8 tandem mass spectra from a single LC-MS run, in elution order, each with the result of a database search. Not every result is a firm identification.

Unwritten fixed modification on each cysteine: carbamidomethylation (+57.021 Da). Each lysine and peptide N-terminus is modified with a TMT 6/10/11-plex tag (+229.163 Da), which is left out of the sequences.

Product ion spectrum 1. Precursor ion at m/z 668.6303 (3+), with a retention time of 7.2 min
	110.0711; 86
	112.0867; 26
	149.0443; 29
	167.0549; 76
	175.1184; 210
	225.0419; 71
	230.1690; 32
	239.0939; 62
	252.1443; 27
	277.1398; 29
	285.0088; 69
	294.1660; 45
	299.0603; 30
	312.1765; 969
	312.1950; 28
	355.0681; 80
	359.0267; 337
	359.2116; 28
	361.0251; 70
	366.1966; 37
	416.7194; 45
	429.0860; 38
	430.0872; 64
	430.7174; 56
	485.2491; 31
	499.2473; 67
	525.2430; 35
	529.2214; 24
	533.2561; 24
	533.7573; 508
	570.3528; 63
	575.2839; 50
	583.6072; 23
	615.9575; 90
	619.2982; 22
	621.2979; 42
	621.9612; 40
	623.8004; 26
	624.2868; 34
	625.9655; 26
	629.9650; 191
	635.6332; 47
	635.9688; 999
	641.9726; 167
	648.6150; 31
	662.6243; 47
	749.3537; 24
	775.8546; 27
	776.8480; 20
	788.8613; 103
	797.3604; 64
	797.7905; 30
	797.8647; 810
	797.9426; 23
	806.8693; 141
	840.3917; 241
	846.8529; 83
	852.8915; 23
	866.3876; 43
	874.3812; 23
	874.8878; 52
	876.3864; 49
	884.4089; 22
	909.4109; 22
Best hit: ETDREHS(+79.97)PTSQDHR
Confidence: secure, 99%
Modifications: phosphorylation on S7; Molecular formula: C74[13C]4H124N26[15N]O33P; Calculated monoisotopic mass: 2002.8697 Da; Protein: Pre-mRNA 3'-end-processing factor FIP1 isoform X1 (fip1l1a, A0AC58I7F9); Observed mass: 2002.869 Da
Peaks accounted for:
- immonium H, 110.0711
- immonium R-NH3, 112.0867
- y1, 175.1184
- tag ion, 230.1690
- y2-H2O, 294.1660
- y2, 312.1765
- b1, 359.2116
- b4^2, 366.1966
- b5^2, 430.7174
- b6^2, 499.2473
- int. PTSQD, 529.2214
- b7-H3PO4^2, 533.7573
- b3, 575.2839
- y5-H2O, 624.2868
- parent-H3PO4^3, 635.9688
- parent-H2O^3, 662.6243
- b12-H3PO4^2, 797.8647
- y7, 840.3917
- b12^2, 846.8529
- b13-H3PO4^2, 866.3876
- y8-H3PO4, 909.4109

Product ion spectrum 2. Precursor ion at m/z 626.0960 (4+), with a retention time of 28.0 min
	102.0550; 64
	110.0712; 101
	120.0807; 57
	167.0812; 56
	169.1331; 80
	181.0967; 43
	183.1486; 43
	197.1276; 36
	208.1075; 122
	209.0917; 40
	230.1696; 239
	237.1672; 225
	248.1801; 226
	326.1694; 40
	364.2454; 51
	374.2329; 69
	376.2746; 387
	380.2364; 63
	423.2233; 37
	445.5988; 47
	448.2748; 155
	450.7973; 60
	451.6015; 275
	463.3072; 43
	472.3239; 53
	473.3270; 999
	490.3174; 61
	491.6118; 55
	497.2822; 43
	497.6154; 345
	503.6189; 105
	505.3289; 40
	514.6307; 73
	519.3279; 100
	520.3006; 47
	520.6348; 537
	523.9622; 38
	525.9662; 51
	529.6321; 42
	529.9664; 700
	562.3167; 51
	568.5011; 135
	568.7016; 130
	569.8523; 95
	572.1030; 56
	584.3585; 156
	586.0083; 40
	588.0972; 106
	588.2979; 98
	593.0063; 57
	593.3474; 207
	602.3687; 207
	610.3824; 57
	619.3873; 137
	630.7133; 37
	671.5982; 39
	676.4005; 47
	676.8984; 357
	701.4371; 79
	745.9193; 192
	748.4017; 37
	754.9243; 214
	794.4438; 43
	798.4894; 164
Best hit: AKEIHTVDSS(+79.97)PPVEPK
Confidence: favoured, 80%
Competing matches: AKEIHTVDS(+79.97)SPPVEPK (outside chance, 15%)
Protein: FinTRIM family, member 82 (ftr82, Q08CC1); Observed mass: 2500.355 Da
Peaks accounted for (first sequence):
- immonium E, 102.0550
- immonium H, 110.0712
- int. PV-CO, 169.1331
- int. PV, 197.1276
- tag ion, 230.1696
- y2^2, 237.1672
- int. PVE, 326.1694
- y1, 376.2746
- b6^3, 380.2364
- int. PPVE, 423.2233
- y6^2, 448.2748
- b4^2, 450.7973
- b8^3, 451.6015
- y2, 473.3270
- b5^2, 519.3279
- b6^2, 569.8523
- y3-H2O, 584.3585
- y3, 602.3687
- b7-H2O^2, 610.3824
- b7^2, 619.3873
- b8^2, 676.8984
- y4, 701.4371
- b10-H3PO4^2, 754.9243
- y5, 798.4894

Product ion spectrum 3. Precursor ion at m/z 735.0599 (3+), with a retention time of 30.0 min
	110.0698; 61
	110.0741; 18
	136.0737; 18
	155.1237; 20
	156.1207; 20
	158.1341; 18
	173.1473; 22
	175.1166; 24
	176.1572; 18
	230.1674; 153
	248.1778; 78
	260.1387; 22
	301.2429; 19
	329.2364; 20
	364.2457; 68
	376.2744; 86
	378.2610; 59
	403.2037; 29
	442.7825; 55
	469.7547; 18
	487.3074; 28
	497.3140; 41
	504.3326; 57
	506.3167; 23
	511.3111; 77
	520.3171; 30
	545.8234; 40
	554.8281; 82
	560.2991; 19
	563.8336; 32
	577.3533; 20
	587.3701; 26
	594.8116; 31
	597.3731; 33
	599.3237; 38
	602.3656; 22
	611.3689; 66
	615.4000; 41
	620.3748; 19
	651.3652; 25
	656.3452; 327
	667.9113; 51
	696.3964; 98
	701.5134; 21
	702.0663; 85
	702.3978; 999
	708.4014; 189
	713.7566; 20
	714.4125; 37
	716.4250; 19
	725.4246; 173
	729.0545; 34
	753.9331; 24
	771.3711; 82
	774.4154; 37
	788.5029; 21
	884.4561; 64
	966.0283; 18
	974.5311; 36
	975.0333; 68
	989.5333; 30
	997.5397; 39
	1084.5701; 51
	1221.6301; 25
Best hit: VKS(+79.97)EHSLLDGPVGGGGR
Confidence: secure, 99%
Modifications: phosphorylation on S3; Molecular formula: C86[13C]8H158N25[15N]2O31P; Calculated monoisotopic mass: 2202.1564 Da; Protein: Erbin isoform X1 (erbin, A0A8M2B233); Observed mass: 2202.158 Da
Peaks accounted for:
- immonium H, 110.0698
- y1, 175.1166
- tag ion, 230.1674
- a1, 301.2429
- b1, 329.2364
- b3-H3PO4^2, 378.2610
- y5, 403.2037
- b4-H3PO4^2, 442.7825
- b5-H3PO4^2, 511.3111
- b6-H3PO4^2, 554.8281
- b5^2, 560.2991
- b6-H2O^2, 594.8116
- y7, 599.3237
- b7-H3PO4^2, 611.3689
- y8, 656.3452
- b8-H3PO4^2, 667.9113
- parent-H3PO4^3, 702.3978
- b9-H3PO4^2, 725.4246
- parent-H2O^3, 729.0545
- b10-H3PO4^2, 753.9331
- y9, 771.3711
- b9^2, 774.4154
- y10, 884.4561
- y11, 997.5397
- y12, 1084.5701
- y13, 1221.6301

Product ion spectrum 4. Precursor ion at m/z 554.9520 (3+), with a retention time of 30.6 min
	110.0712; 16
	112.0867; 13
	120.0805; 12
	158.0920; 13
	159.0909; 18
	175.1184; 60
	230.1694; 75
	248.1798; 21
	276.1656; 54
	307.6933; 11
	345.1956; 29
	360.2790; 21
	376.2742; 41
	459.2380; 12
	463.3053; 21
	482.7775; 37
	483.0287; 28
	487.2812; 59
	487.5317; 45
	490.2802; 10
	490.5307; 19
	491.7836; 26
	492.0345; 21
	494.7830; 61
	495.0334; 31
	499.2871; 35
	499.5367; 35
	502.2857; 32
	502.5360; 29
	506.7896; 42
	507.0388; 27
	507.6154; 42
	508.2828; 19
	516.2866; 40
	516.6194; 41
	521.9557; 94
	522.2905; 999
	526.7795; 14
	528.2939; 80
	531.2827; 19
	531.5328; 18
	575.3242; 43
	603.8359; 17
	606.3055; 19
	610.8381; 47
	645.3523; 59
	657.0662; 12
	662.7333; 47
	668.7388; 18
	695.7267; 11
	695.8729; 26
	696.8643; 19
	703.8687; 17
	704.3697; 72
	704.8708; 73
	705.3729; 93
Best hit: DNFWKGT(+79.97)TR
Confidence: secure, 98%
Modifications: phosphorylation on T7; Molecular formula: C66[13C]8H114N17[15N]2O22P; Calculated monoisotopic mass: 1661.8333 Da; Protein: Scaffold protein ILK (ilk, Q6PHD6); Observed mass: 1661.834 Da
Peaks accounted for:
- immonium R-NH3, 112.0867
- immonium F, 120.0805
- y1-NH3, 158.0920
- immonium W, 159.0909
- y1, 175.1184
- tag ion, 230.1694
- y2, 276.1656
- b1, 345.1956
- b2, 459.2380
- parent-H3PO4^3, 522.2905
- b5^2, 575.3242
- b6^2, 603.8359
- b3, 606.3055
- y8-H3PO4^2, 610.8381
- b7-H3PO4^2, 645.3523
- b8-H3PO4^2, 695.8729

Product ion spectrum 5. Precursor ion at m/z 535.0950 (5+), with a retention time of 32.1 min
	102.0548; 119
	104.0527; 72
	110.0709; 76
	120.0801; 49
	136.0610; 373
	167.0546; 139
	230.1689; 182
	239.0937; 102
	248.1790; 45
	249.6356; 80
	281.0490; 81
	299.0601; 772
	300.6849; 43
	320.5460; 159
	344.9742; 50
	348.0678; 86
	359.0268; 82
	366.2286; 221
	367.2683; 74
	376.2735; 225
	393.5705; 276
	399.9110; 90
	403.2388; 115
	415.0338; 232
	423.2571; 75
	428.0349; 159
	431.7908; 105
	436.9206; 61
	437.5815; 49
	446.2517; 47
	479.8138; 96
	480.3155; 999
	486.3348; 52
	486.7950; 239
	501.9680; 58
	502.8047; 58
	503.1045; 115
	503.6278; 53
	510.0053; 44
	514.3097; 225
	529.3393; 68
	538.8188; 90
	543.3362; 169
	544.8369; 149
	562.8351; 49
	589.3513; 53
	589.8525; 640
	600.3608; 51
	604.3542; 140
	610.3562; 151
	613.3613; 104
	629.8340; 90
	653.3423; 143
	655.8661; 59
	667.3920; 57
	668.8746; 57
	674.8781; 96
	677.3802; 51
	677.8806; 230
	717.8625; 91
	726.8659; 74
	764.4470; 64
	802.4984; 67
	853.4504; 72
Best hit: KEELS(+79.97)PTEMEPEKK
Confidence: secure, 99%
Modifications: phosphorylation on S5; Molecular formula: C103[13C]16H200N21[15N]4O38PS; Calculated monoisotopic mass: 2670.4363 Da; Protein: SAP domain-containing ribonucleoprotein isoform X1 (sarnp, A0AC58GQG8); Observed mass: 2670.439 Da
Peaks accounted for:
- immonium E, 102.0548
- immonium M, 104.0527
- tag ion, 230.1689
- y4^3, 320.5460
- y2^2, 367.2683
- y1, 376.2735
- b3^2, 423.2571
- y3^2, 431.7908
- y4^2, 480.3155
- b5-H3PO4^2, 514.3097
- y5^2, 544.8369
- b6-H3PO4^2, 562.8351
- y6^2, 610.3562
- b7-H3PO4^2, 613.3613
- b7-H2O^2, 653.3423
- y7^2, 674.8781
- b8-H3PO4^2, 677.8806
- b8-H2O^2, 717.8625
- b8^2, 726.8659

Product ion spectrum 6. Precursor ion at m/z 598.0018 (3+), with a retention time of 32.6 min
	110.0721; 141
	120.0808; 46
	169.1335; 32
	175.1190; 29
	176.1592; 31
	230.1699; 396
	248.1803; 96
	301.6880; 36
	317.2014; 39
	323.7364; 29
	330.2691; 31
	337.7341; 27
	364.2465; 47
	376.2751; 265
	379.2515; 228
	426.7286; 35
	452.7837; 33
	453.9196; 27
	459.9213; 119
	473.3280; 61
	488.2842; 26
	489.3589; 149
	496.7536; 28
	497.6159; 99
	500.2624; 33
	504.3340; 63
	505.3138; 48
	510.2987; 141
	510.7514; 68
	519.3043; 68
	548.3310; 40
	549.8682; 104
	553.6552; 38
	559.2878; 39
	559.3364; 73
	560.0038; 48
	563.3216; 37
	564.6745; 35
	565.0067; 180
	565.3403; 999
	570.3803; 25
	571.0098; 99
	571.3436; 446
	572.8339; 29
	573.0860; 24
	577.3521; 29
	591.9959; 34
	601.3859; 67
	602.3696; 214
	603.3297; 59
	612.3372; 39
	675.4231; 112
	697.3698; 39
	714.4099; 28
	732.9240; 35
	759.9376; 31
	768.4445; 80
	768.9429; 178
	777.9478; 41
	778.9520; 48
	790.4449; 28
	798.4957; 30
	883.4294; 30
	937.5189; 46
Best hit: SKT(+79.97)FDADLK
Confidence: probable, 95%
Modifications: phosphorylation on T3; Molecular formula: C69[13C]12H134N14[15N]3O25P; Calculated monoisotopic mass: 1790.9788 Da; Protein: AHNAK nucleoprotein (ahnak, F1QZ50); Observed mass: 1790.984 Da
Peaks accounted for:
- immonium F, 120.0808
- tag ion, 230.1699
- b1, 317.2014
- b2^2, 337.7341
- y1, 376.2751
- b3-H3PO4^2, 379.2515
- b4-H3PO4^2, 452.7837
- y2, 489.3589
- b5-H3PO4^2, 510.2987
- b5^2, 559.2878
- parent-H3PO4^3, 565.3403
- parent-H2O^3, 591.9959
- b7-H3PO4^2, 603.3297
- y4, 675.4231
- y5, 790.4449
- y6, 937.5189

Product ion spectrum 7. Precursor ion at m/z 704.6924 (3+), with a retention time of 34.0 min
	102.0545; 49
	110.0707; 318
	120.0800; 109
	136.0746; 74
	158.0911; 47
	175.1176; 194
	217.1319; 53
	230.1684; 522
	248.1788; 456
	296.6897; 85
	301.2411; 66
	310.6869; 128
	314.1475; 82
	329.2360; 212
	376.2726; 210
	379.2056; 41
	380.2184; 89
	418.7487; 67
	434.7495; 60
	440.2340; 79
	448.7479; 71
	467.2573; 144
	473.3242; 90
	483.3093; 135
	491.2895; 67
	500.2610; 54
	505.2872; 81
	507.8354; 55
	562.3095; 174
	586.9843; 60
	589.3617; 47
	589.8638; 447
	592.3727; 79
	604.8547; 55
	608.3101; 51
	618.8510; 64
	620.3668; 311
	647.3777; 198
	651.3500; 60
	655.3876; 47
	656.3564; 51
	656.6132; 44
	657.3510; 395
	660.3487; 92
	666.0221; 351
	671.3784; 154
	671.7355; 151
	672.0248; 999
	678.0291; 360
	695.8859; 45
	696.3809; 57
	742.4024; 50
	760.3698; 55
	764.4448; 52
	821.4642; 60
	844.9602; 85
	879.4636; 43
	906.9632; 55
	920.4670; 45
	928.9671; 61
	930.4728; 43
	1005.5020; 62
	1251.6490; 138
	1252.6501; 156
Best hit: FRPEHLNLTS(+79.97)TQGFR
Confidence: favoured, 80%
Competing matches: FRPEHLNLT(+79.97)STQGFR (outside chance, 15%)
Protein: Glycogen [starch] synthase, liver isoform X1 (gys2, A0AC58J5J7); Observed mass: 2111.055 Da
Peaks accounted for (first sequence):
- immonium E, 102.0545
- immonium H, 110.0707
- immonium F, 120.0800
- y1-NH3, 158.0911
- y1, 175.1176
- tag ion, 230.1684
- y3, 379.2056
- b4^2, 380.2184
- b5-NH3^2, 440.2340
- b5^2, 448.7479
- b6^2, 505.2872
- b7^2, 562.3095
- y5, 608.3101
- b8^2, 618.8510
- parent-H3PO4^3, 672.0248
- b4-NH3, 742.4024
- b5-NH3, 879.4636
- y9-H3PO4, 1005.5020

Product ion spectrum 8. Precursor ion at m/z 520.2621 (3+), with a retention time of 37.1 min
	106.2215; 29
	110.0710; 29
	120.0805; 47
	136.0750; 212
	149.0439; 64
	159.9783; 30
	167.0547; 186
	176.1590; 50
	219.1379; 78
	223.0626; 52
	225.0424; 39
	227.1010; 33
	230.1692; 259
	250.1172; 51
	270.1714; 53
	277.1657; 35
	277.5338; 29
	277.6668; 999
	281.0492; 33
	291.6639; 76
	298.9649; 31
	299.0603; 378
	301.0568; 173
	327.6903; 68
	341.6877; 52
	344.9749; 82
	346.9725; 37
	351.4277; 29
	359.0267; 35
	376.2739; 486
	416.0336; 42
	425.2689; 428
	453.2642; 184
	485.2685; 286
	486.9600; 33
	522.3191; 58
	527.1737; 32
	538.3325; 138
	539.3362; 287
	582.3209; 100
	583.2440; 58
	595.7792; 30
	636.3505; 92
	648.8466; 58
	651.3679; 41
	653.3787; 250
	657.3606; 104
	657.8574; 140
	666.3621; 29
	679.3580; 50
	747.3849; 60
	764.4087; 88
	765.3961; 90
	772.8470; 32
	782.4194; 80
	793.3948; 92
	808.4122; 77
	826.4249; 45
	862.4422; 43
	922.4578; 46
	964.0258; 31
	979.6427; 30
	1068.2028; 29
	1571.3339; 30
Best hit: WS(+79.97)PPENYK
Confidence: secure, 99%
Modifications: phosphorylation on S2; Molecular formula: C64[13C]8H106N13[15N]2O21P; Calculated monoisotopic mass: 1557.7634 Da; Protein: Abscission/NoCut checkpoint regulator (zfyve19, Q6DH17); Observed mass: 1557.764 Da
Peaks accounted for:
- immonium Y, 136.0750
- tag ion, 230.1692
- y2^2, 270.1714
- y1, 376.2739
- b2-H3PO4, 485.2685
- y2, 539.3362
- b3-H3PO4, 582.3209
- b2, 583.2440
- y3-NH3, 636.3505
- y3, 653.3787
- y4-H2O, 764.4087
- y4-NH3, 765.3961
- y4, 782.4194
- b5-H3PO4, 808.4122
- y5-NH3, 862.4422
- b6-H3PO4, 922.4578

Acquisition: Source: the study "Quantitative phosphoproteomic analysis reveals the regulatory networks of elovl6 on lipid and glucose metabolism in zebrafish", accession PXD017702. The sample material stems from Danio rerio. The study asks how loss of the fatty acid elongase elovl6 rewires lipid and glucose metabolism in zebrafish liver. Livers of wild-type and elovl6 knockout fish (three fish pooled per sample, three samples per genotype) were analysed by transcriptomics, TMT proteomics and TMT phosphoproteomics. These runs are high-pH fractions of one TMT-labelled, phosphopeptide-enriched pool holding both genotypes. Sample conditions: material: liver; extract: IMAC phosphopeptide enrichment; tmt mix: wild type and elovl6 knockout livers. The proteins were cleaved with trypsin. Recorded with HCD fragmentation (instrument: Q Exactive Plus).